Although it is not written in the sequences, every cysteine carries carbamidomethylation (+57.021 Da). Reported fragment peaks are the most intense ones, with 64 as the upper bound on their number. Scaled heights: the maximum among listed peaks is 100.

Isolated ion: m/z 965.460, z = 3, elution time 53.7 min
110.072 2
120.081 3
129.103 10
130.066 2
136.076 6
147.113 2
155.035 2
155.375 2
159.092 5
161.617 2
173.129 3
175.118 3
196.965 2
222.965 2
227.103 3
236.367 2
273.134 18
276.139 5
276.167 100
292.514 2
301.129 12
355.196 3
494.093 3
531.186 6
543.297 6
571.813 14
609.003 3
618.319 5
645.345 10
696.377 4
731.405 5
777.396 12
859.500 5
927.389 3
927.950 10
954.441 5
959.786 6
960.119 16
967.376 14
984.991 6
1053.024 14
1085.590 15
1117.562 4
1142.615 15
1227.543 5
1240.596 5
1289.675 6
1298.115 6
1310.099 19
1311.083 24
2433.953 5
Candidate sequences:
#1 NWDDMKHLWDYTFGPEKLNIDTR - 99%
Modified residues: none
Formula: C131H188N34O39S
Intensity explained: 73%
Cleavages seen: 14 of 22
Source protein: Actin-related protein 2 (ACTR2, P61160)
Taxon: Homo sapiens
Neutral mass: 2893.358 Da
Assignments: 110.072 (immonium H), 120.081 (immonium F), 136.076 (immonium Y), 159.092 (immonium W), 175.118 (y1), 227.103 (int PE), 273.134 (a2), 276.167 (y2), 301.129 (b2), 355.196 (int PEK), 531.186 (b4), 543.297 (y9(2+)), 571.813 (y10(2+)), 618.319 (y5), 645.345 (y11(2+)), 731.405 (y6), 777.396 (y13(2+)), 859.500 (y7), 927.389 (b7), 927.950 (y15(2+)), 959.786 (prec-NH3(3+)), 960.119 (prec-NH3(3+)+i), 1053.024 (y17(2+)), 1085.590 (y9), 1142.615 (y10), 1289.675 (y11), 1310.099 (b21(2+))

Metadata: Species sampled: Homo sapiens. Digested with trypsin. Fragmentation technique: HCD.